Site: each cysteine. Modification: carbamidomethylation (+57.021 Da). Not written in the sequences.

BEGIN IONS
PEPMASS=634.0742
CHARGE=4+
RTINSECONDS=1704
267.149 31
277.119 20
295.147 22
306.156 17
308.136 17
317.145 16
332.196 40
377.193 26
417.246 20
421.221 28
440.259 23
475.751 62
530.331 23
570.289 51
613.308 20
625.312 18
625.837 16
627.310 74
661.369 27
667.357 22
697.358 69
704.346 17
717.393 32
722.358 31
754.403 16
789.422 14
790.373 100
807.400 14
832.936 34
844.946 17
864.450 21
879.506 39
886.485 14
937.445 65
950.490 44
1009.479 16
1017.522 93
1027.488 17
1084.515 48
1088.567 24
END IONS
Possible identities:
  LGGAHGQTFGTLPAHAPMQMLIER: 99%
Mods: none; Monoisotopic mass: 2532.2730 Da; Error: -2.1 ppm; Bond coverage: 11 of 23; Protein's organism: Myxococcus xanthus; Order taken from the database: L1-T8, G10-T11, P13-A14, P17-M18, I22-R24
Fragment matches: y3 = 417.246; y4 = 530.331; y5 = 661.369; y6 = 789.422; y8 = 1017.522; y9 = 1088.567; y10^2+ = 613.308; y12^2+ = 697.358; y15^2+ = 832.936; b8 = 722.358; b11 = 1027.488; b8-H2O = 704.346; b11-H2O = 1009.479; int(PAH) = 306.156; int(PAHA) = 377.193

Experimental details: In terms of species, the sample is from Myxococcus xanthus DK 1622. Cells grown exponentially in 1% CTT broth; whole-cell SLS lysis, trypsin digest and DIA, or biotin labelling, streptavidin pull-down and on-bead digest with DDA; nanoLC C18, Orbitrap Exploris 480, HCD. The sample: strain: DK1622 background; material: cells. Protease used: trypsin. Instrument: Orbitrap Exploris 480, HCD.